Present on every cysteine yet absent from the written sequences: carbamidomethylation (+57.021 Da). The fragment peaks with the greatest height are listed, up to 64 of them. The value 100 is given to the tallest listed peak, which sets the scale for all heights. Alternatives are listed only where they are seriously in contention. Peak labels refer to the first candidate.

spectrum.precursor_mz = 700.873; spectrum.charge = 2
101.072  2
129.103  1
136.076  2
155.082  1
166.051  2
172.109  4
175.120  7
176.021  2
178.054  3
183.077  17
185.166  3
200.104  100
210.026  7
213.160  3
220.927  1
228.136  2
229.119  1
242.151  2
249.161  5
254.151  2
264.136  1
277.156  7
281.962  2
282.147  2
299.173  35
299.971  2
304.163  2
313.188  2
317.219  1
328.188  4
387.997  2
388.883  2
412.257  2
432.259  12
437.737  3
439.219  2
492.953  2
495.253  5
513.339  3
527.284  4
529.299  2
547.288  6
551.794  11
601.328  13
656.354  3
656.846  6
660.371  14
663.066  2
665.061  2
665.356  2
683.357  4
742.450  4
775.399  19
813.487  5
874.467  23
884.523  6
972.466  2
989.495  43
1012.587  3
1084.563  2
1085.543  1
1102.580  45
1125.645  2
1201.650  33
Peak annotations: 175.12 = y1, 304.16 = y2, 432.26 = y3, 547.29 = y4, 660.37 = y5, 775.40 = y6, 874.47 = y7, 437.74 = y7(2+), 989.50 = y8, 495.25 = y8(2+), 1102.58 = y9, 551.79 = y9(2+), 1201.65 = y10, 601.33 = y10(2+), 665.36 = y11(2+), 200.10 = b2, 299.17 = b3, 412.26 = b4, 527.28 = b5, 972.47 = y8-NH3, 1084.56 = y9-H2O, 656.35 = y11-H2O(2+), 656.85 = y11-NH3(2+), 183.08 = b2-NH3, 282.15 = b3-NH3, 172.11 = a2, 185.17 = int(VL-CO), 213.16 = int(VL), 228.14 = int(QV), 229.12 = int(LD), 328.19 = int(VLD), 101.07 = immonium Q
ID: AQVLDVDIDKER
Confidence: firm
Runners-up: none
Modified residues: none; Elemental formula: C59H101N17O22; Bond coverage: 11 of 11; Measured neutral mass: 1399.731 Da
Probable co-eluting peptide: IYIQAAGATPVVAK (2+, m/z 701.41): 277.16 = b2, 317.22 = y3, 513.34 = y5, 742.45 = y8, 813.49 = y9, 884.52 = y10, 1012.59 = y11

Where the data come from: Digestion of the proteins employed trypsin. Acquisition instrument: Q Exactive.